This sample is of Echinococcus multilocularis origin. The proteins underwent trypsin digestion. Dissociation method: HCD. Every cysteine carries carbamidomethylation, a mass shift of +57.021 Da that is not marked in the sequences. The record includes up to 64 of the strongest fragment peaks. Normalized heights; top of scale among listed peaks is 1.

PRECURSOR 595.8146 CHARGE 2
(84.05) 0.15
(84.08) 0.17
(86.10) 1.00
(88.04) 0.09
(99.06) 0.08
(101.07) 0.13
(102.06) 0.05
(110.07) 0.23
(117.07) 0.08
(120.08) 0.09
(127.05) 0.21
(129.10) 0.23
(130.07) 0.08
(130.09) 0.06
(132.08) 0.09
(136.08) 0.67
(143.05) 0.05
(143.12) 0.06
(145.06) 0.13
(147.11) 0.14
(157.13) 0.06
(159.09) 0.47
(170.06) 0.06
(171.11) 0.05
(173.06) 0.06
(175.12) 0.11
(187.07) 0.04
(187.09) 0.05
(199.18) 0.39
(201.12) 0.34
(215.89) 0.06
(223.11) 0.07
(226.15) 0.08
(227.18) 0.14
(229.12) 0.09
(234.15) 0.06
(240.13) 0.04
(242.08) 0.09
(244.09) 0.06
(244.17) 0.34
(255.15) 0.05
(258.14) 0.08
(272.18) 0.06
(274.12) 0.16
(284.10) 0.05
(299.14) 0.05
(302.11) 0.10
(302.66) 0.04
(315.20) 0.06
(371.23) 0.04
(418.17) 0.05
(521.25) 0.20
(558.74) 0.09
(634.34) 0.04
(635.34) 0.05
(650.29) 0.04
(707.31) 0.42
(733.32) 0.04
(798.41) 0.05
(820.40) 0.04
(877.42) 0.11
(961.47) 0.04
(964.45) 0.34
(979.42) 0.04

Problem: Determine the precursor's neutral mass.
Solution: The m/z less the proton mass (1.00728), all multiplied by 2, is 1189.615 Da.

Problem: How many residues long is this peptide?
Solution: A total of 12 residues.

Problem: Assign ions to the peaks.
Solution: 175.12 (y1), 521.25 (y5), 650.29 (y6), 707.31 (y7), 820.40 (y8), 877.42 (y9), 964.45 (y10), 227.18 (b2), 371.23 (b4), 199.18 (a2), 240.13 (int. LSG-18), 258.14 (int. LSG), 84.05 (imm. E-18), 86.10 (imm. L/I), 102.06 (imm. E)

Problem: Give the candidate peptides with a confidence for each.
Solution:
#1 LLSGIGESMAGR (99%)

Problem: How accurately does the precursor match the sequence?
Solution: +1.8 ppm, based on a calculated m/z of 595.8135.

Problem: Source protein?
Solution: Adenylyltransferase and sulfurtransferase MOCS3 homolog (EmuJ_000253400, A0A087W2D5), residues 264 to 275.

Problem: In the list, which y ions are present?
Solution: y1, y5, y6, y7, y8, y9 and y10.